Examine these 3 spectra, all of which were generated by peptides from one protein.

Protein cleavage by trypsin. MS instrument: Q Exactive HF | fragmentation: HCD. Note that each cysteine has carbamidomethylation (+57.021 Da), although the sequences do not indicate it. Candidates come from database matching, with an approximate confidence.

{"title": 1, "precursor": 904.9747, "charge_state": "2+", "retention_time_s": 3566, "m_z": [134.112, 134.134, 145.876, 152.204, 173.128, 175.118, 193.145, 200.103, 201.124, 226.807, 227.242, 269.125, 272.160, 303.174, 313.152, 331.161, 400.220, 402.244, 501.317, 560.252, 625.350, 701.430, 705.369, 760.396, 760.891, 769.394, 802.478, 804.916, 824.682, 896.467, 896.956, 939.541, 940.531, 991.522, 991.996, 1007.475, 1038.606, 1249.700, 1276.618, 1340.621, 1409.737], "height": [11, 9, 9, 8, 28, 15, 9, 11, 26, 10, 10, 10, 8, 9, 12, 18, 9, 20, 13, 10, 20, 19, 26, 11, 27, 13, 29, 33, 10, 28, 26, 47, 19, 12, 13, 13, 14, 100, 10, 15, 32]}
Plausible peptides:
* SIAQCPNVHTSIVVQR, 99%
Labelled peaks: y1 (175.118), y2 (303.174), y3 (402.244), y4 (501.317), y6 (701.430), y7 (802.478), y8 (939.541), y9 (1038.606), y11 (1249.700), y11++ (625.350), y12 (1409.737), y12++ (705.369), y13++ (769.394), y14++ (804.916), b2 (201.124), b3 (272.160), b4 (400.220), b5 (560.252), b9 (1007.475), y13-H2O++ (760.396), y13-NH3++ (760.891), a2 (173.128), parent-NH3++ (896.467), int AQ (200.103)

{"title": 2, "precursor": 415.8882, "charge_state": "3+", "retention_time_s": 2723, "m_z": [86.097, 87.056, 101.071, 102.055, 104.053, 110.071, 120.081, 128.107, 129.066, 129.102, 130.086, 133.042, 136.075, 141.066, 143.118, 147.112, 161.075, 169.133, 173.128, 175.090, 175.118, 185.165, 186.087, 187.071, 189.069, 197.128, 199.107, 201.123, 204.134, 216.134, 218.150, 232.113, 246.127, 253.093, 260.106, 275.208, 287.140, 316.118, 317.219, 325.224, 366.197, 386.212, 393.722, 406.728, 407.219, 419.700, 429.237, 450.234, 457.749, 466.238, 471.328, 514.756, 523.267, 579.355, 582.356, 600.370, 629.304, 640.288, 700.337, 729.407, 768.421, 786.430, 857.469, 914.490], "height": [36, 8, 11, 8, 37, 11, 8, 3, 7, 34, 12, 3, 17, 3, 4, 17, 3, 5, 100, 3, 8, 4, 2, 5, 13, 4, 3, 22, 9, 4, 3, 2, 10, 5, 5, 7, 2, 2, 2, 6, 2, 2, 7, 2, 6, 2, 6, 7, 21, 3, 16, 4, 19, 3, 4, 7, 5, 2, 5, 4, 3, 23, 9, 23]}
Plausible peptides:
* SLMGAGEEPVKK, 99%
Labelled peaks: y1 (147.112), y2 (275.208), y4 (471.328), y5 (600.370), y6 (729.407), y7 (786.430), y7++ (393.722), y8 (857.469), y8++ (429.237), y9 (914.490), y9++ (457.749), y10++ (523.267), b2 (201.123), y1-H2O (129.102), y1-NH3 (130.086), y5-H2O (582.356), y7-H2O (768.421), y10-NH3++ (514.756), a2 (173.128), int GA-CO (101.071), int GA (129.066), int MG-CO (161.075), int PV-CO (169.133), int GAG (186.087), int GE (187.071), int MG (189.069), int PV (197.128), int MGA (260.106), int PVK (325.224), immonium L/I (86.097), immonium E (102.055), immonium M (104.053)

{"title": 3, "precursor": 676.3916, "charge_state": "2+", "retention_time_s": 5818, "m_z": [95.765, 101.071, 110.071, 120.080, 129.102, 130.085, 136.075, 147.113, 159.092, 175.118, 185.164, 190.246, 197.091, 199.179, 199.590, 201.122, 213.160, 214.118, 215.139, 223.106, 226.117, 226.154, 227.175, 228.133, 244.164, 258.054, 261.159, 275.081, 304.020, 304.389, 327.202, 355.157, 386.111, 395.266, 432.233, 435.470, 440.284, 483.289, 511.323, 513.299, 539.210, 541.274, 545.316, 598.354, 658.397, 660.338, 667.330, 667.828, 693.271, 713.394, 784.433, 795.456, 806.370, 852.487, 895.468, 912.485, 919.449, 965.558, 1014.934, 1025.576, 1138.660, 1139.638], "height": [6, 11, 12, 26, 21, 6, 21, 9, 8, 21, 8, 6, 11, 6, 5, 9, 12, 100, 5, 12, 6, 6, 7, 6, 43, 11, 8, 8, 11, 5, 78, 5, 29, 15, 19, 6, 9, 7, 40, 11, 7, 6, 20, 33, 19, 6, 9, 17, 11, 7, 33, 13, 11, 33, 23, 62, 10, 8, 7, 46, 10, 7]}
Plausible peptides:
* VNLIQWSPGLPK, 99%
Labelled peaks: y1 (147.113), y2 (244.164), y5 (511.323), y6 (598.354), y7 (784.433), y8 (912.485), y9 (1025.576), y10 (1138.660), b2 (214.118), b3 (327.202), b4 (440.284), y1-H2O (129.102), y1-NH3 (130.085), y2-H2O (226.154), y8-NH3 (895.468), b2-NH3 (197.091), int LI-CO (199.179), int LI (227.175), int NL (228.133), immonium Q (101.071), immonium W (159.092)

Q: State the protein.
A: Acetyl-coenzyme A synthetase (acs, A0A9E4PXU1, Candidatus Thiodiazotropha).

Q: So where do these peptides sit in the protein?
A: SIAQCPNVHTSIVVQR (206-221), SLMGAGEEPVKK (362-373), VNLIQWSPGLPK (593-604).

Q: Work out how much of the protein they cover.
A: The sequence coverage is 40 of 648 residues, equal to 6%.